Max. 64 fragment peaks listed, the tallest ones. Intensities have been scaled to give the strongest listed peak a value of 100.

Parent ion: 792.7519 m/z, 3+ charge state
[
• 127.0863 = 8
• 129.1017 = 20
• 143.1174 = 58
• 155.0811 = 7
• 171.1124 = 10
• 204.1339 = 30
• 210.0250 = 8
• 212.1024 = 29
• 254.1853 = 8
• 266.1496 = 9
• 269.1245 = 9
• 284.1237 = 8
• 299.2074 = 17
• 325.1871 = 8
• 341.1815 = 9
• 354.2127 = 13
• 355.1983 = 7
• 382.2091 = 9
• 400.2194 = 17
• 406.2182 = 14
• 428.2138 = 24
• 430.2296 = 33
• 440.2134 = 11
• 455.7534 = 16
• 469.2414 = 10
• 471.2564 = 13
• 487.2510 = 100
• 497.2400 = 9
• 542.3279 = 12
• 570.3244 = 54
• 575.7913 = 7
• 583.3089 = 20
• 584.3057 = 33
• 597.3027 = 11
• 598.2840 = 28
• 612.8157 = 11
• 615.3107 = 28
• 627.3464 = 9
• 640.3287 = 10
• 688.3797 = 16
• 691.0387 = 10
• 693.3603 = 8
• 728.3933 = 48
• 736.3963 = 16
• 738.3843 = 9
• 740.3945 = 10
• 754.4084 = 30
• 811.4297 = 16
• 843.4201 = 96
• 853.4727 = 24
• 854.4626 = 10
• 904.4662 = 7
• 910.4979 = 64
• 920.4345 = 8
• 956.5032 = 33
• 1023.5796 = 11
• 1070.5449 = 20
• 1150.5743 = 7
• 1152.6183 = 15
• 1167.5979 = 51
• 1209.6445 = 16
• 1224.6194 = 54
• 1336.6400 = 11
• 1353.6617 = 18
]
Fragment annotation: {"204.13": "y(2) +GK", "430.23": "y(4) +PE", "487.25": "y(5) +G", "615.31": "y(6) +Q", "728.39": "y(7) +L", "843.42": "y(8) +D", "956.50": "y(9) +I", "1070.54": "y(10) +N", "1167.60": "y(11) +P", "584.31": "y(11)²⁺", "1224.62": "y(12) +G", "612.82": "y(12)²⁺", "1353.66": "y(13) +E", "171.11": "b(1) +(cam)-I", "299.21": "b(2) +K", "471.26": "b(4) +GD", "570.32": "b(5) +V", "754.41": "b(7) +PS", "853.47": "b(8) +V", "910.50": "b(9) +G", "455.75": "b(9)²⁺", "1023.58": "b(10) +L", "1152.62": "b(11) +E", "1209.64": "b(12) +G", "129.10": "y(1)-H2O", "469.24": "y(5)-H2O", "597.30": "y(6)-H2O", "598.28": "y(6)-NH3", "1150.57": "y(11)-NH3", "575.79": "y(11)-NH3²⁺", "1336.64": "y(13)-NH3", "325.19": "b(6)-H2O²⁺", "736.40": "b(7)-H2O", "143.12": "a(1)", "542.33": "a(5)", "127.09": "int. GP-CO", "155.08": "int. GP", "212.10": "int. PN", "269.12": "int. GPN", "284.12": "int. EGP", "341.18": "int. PSVG", "382.21": "int. GPNI", "400.22": "int. KGDV", "440.21": "int. PNID", "583.31": "int. PSVGLE"}
Rank 1: (cam)-IKGDVPSVGLEGPNIDLQGPEGK (confidence 70%) / IK(cam)GDVPSVGLEGPNIDLQGPEGK (confidence 10%)
The doubt is over which residue is modified.
Neutral mass: 2375.234 Da

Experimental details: Taxonomy: Mus musculus. Sample conditions: material: keratinocytes; genotype: Cre-inducible TurboID-MAP3K1 transgenic. Proteins were digested with trypsin. For these measurements the instrument was Orbitrap Eclipse and fragmentation was done by HCD.